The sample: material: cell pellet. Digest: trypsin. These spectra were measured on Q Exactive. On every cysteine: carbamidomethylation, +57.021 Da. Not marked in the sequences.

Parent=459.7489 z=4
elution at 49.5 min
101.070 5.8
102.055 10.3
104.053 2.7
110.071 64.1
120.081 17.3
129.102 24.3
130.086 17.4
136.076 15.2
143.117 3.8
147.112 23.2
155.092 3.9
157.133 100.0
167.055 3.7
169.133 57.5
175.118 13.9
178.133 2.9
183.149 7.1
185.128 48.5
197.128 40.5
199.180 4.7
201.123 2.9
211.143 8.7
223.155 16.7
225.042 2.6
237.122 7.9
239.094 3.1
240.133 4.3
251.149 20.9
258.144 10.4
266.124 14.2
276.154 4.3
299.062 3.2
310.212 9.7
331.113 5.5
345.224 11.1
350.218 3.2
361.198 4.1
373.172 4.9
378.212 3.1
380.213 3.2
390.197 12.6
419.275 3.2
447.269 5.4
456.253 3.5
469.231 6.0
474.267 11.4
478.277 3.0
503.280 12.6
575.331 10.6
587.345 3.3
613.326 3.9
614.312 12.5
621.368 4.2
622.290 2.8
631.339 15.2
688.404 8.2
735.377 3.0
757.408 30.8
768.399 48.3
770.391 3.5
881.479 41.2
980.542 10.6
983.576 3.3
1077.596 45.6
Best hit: HILTGVHFSGAELEAVR
Assignment confidence: fairly confident, 90%
Formula: C82H130N24O24
Calculated monoisotopic mass: 1834.9690 Da
Precursor mass error: -1.4 ppm
Share of listed intensity explained: 20%
Backbone bonds with an ion: 6 of 16
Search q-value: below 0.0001
Source protein: Flavin-dependent thymidylate synthase (thyX, A0AA87NT72)
Location: 234-250
Precursor neutral mass: 1834.966 Da
Stretches of unproven order: H1-I2, L3-V6, H7-E12, A15-V16
Peaks accounted for: 110.071 imm H; 251.149 b2; 120.081 imm F; 223.155 a2; 175.118 y1; 474.267 y4; 345.224 y3; 102.055 imm E; 447.269 b4-H2O; 621.368 b6; 770.391 y7-NH3; 456.253 y4-H2O; 587.345 y5
Looks chimeric with: ALLPVLHQINEK [z=3] - 147.112 y1; 185.128 b2; 276.154 y2; 390.197 y3; 503.280 y4; 631.339 y5; 768.399 y6; 881.479 y7; 980.542 y8; 1077.596 y9